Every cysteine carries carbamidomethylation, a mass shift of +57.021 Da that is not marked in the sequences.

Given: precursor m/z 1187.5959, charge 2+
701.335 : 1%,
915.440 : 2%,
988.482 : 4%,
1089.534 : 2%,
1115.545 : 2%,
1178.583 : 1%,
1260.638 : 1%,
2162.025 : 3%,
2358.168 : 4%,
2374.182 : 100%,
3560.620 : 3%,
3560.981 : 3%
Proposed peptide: VIGMQGTEVTVGITPDASCIIGR
Estimated confidence: 60%
Observed mass: 2373.177 Da
Peaks accounted for: y9+ = 988.482; y10+ = 1089.534; y21+ = 2162.025; prec-H2O++ = 1178.583

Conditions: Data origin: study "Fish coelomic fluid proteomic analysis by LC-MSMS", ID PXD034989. The digesting enzyme was trypsin. The measurements were made on timsTOF Pro.